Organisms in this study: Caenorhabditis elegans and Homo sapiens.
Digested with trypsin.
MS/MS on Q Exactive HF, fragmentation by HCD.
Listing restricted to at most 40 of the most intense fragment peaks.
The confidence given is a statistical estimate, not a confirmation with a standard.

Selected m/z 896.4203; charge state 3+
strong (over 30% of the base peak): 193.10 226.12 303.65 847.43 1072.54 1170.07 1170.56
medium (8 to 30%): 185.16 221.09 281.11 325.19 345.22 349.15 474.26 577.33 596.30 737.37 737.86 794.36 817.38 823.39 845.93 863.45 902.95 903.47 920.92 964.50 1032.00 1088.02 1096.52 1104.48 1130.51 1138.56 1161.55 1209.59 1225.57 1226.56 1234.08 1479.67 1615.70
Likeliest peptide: GYQFEEENPLRDHPQPFEEGLR
Est. probability: 0.99
Close rivals: none close
Modified residues: none; Molecular formula: C119H171N33O39; Neutral mass: 2686.239 Da
Peak identities:
m/z 847.43: y7
m/z 193.10: a2
m/z 1170.07: y19^2
m/z 1072.54: y9
m/z 226.12: int(PQ)
m/z 349.15: b3
m/z 1615.70: b13
m/z 221.09: b2
m/z 1096.52: y18^2
m/z 1209.59: y10
m/z 474.26: y4
m/z 1225.57: y20-17^2
m/z 1032.00: y17^2
m/z 345.22: y3
m/z 845.93: y14^2
m/z 1088.02: y18-17^2
m/z 325.19: int(NPL)
m/z 1161.55: y19-17^2
m/z 1234.08: y20^2
m/z 596.30: y10-18^2
m/z 902.95: y15^2
m/z 920.92: b15^2